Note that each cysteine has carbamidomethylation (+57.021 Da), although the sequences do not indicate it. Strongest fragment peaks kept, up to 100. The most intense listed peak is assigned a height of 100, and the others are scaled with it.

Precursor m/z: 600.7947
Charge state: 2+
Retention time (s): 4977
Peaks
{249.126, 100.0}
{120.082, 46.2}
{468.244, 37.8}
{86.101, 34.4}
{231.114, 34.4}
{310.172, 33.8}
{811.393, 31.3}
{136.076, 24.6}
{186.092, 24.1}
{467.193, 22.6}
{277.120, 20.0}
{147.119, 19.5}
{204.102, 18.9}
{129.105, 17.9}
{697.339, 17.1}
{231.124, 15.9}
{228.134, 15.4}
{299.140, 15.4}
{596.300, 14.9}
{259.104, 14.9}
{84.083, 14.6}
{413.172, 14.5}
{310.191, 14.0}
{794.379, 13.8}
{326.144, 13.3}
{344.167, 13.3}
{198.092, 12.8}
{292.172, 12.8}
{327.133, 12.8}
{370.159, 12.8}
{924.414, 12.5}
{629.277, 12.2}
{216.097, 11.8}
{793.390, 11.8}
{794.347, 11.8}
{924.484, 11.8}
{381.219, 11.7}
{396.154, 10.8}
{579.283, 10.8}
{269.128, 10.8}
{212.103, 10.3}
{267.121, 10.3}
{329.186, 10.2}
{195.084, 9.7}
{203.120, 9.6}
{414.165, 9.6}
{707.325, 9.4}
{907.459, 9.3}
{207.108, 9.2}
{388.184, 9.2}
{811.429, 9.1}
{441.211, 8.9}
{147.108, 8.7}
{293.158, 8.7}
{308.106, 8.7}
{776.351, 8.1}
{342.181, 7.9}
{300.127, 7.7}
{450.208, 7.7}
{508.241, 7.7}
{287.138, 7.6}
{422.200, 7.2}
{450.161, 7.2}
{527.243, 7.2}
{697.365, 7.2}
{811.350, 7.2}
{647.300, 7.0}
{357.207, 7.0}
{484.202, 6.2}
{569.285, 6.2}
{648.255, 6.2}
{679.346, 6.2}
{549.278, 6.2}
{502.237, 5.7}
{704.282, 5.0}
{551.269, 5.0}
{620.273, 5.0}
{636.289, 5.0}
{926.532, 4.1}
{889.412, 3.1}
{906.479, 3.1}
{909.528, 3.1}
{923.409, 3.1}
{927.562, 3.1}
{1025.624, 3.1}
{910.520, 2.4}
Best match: EFLNTQSAYK, probability 0.99
PTMs: none; Formula: C54H81N13O18; Calculated monoisotopic mass: 1199.5823 Da; Precursor error: -6.2 ppm; Matched intensity: 38%; Bonds covered: 7 of 9; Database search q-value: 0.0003; Protein match: Proline--tRNA ligase (proS, P56124); Protein positions: 173-182; Protein's organism: Helicobacter pylori; Order taken from the database: E1-F2, Y9-K10
Assigned peaks: 120.082 = imm F | 136.076 = imm Y | 249.126 = a2 | 259.104 = b2-H2O | 277.120 = b2 | 310.172 = y2 | 381.219 = y3 | 388.184 = int TQSA | 468.244 = y4 | 579.283 = y5-NH3 | 596.300 = y5 | 679.346 = y6-H2O | 697.339 = y6 | 793.390 = y7-H2O | 794.379 = y7-NH3 | 811.393 = y7 | 906.479 = y8-H2O | 907.459 = y8-NH3 | 924.484 = y8

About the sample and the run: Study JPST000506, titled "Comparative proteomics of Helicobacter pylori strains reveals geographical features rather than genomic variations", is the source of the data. Experimental condition: organism: Helicobacter pylori. The peptides result from digestion with trypsin.